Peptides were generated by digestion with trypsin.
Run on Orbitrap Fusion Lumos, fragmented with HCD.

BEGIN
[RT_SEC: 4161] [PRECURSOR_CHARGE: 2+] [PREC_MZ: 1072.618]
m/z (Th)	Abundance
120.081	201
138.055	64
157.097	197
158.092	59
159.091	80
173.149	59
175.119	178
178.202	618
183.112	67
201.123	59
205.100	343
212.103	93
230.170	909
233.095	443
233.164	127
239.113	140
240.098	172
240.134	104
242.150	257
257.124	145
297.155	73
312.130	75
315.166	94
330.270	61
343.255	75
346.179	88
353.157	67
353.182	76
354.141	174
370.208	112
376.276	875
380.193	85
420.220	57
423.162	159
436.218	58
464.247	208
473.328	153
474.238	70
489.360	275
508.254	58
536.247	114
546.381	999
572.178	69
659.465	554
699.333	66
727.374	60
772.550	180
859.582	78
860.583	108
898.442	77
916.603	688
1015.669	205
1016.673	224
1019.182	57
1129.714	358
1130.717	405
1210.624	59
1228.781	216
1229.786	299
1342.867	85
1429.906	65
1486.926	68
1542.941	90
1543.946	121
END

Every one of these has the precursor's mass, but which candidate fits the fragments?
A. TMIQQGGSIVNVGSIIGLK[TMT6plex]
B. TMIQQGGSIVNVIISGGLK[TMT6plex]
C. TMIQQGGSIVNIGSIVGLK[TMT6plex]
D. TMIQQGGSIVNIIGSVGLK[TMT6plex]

TMIQQGGSIVNVGSIIGLK[TMT6plex], option A. Matches (b and y ions) = 14 for A, 11 for B, 10 for C and 10 for D.

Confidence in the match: 0.99
Ion assignments: 157.097 is int(VG); 183.112 is int(SI-H2O); 201.123 is int(SI); 205.100 is a2; 230.170 is whole tag; 233.095 is b2; 242.150 is int(IQ); 257.124 is int(QQ); 315.166 is int(GGSI); 346.179 is b3; 370.208 is int(IQQ); 376.276 is y1; 474.238 is b4; 489.360 is y2; 546.381 is y3; 659.465 is y4; 772.550 is y5; 859.582 is y6; 898.442 is b9-H2O; 916.603 is y7; 1015.669 is y8; 1016.673 is y8+i; 1129.714 is y9; 1130.717 is y9+i; 1210.624 is b12-H2O; 1228.781 is y10; 1229.786 is y10+i; 1542.941 is y14; 1543.946 is y14+i